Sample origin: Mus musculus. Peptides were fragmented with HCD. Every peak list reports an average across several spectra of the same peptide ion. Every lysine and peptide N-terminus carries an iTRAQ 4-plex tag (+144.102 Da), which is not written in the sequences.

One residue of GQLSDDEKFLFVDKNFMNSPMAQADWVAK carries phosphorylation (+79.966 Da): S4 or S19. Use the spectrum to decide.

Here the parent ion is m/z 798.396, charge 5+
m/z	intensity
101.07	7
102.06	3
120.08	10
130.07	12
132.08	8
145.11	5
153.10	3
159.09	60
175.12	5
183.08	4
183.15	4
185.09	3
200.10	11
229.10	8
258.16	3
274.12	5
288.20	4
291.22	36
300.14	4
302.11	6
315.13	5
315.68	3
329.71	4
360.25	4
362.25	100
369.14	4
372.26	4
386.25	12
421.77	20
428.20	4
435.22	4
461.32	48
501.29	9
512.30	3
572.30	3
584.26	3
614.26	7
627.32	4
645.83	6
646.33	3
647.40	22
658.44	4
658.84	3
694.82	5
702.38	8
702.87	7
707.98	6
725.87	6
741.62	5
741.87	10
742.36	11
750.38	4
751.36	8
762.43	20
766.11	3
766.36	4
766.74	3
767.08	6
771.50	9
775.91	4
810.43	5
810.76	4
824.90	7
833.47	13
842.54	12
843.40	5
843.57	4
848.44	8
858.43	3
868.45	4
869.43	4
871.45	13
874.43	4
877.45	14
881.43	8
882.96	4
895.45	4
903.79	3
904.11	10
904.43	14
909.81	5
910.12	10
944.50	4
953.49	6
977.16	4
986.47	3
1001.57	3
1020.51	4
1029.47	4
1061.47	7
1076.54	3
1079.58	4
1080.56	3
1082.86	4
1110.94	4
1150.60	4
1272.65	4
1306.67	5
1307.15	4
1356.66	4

The modified site is S4, giving GQLS[Phospho]DDEKFLFVDKNFMNSPMAQADWVAK. The modification must be on S4, not on S19, to fit b9++ at 694.82, b10++ at 751.36 and b11++ at 824.90.

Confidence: 99%
Identified fragments: 101.07 is immonium Q; 102.06 is immonium E; 120.08 is immonium F; 145.11 is whole tag; 159.09 is immonium W; 185.09 is SP internal; 200.10 is AQ internal; 229.10 is PM internal; 274.12 is DW-CO internal; 291.22 is y1; 300.14 is PMA internal; 302.11 is DW internal; 315.13 is QAD internal; 362.25 is y2; 428.20 is PMAQ internal; 461.32 is y3; 512.30 is b4-H3PO4; 572.30 is b8-H3PO4++; 614.26 is PMAQAD internal; 627.32 is b5-H3PO4; 645.83 is b9-H3PO4++; 646.33 is b9-H3PO4++ M+1; 647.40 is y4; 694.82 is b9++; 702.38 is b10-H3PO4++; 702.87 is b10-H3PO4++ M+1; 742.36 is b6-H3PO4; 750.38 is b15+++; 751.36 is b10++; 762.43 is y5; 775.91 is b11-H3PO4++; 824.90 is b11++; 833.47 is y6; 874.43 is b12++; 882.96 is b13-H3PO4++; 944.50 is y7-NH3